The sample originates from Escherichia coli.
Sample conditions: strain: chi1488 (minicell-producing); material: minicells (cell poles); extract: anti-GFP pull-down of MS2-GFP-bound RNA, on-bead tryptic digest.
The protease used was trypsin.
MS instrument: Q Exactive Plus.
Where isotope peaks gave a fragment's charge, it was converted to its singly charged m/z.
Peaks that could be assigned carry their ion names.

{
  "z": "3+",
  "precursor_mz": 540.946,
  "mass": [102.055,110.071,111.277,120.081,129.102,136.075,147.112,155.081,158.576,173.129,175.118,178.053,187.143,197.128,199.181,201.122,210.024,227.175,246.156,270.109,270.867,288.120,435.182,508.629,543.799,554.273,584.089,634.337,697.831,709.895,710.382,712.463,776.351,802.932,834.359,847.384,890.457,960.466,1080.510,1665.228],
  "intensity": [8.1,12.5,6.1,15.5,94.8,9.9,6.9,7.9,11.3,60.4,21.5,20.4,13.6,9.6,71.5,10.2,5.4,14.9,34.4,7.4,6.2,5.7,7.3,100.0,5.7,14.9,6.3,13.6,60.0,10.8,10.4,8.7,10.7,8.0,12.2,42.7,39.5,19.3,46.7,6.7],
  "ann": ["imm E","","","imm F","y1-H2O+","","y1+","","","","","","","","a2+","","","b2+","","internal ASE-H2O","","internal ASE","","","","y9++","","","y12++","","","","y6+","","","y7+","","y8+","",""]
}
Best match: IIASEFLADDDQRK
How sure: probable, 90%
Could also be: none found
Mods: none
Share of listed intensity explained: 42%
Bond coverage: 6 of 13
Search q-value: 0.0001
Precursor neutral mass: 1619.816 Da